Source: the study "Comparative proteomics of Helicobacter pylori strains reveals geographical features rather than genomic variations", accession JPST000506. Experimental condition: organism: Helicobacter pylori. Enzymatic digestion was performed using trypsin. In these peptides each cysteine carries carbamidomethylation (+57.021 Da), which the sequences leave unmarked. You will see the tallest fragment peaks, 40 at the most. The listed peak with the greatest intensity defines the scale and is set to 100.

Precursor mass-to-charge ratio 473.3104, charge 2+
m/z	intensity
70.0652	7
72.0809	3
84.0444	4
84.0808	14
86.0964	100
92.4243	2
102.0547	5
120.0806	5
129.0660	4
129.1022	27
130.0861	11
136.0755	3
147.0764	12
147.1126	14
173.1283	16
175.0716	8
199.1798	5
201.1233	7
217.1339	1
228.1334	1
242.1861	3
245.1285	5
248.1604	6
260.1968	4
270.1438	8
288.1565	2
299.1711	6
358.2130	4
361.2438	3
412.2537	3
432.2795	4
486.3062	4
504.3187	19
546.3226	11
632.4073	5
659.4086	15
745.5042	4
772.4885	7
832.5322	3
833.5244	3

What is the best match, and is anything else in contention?
LSLKPFLK
Conf.: 0.99
Competing matches: none close

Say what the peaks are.
70.0652 = P immonium | 84.0808 = K-NH3 immonium | 86.0964 = L/I immonium | 120.0806 = F immonium | 129.1022 = y1-H2O | 130.0861 = y1-NH3 | 147.1126 = y1 | 173.1283 = a2 | 201.1233 = b2 | 217.1339 = internal PF-CO | 242.1861 = y2-H2O | 245.1285 = internal PF | 260.1968 = y2 | 358.2130 = internal PFL | 486.3062 = y4-H2O | 504.3187 = y4 | 632.4073 = y5 | 745.5042 = y6 | 832.5322 = y7
Apparently also in the isolation window: SSLLNALTK/2 at m/z 473.78, with 175.0716 = b2 | 248.1604 = y2 | 288.1565 = b3 | 361.2438 = y3 | 432.2795 = y4 | 546.3226 = y5 | 659.4086 = y6 | 772.4885 = y7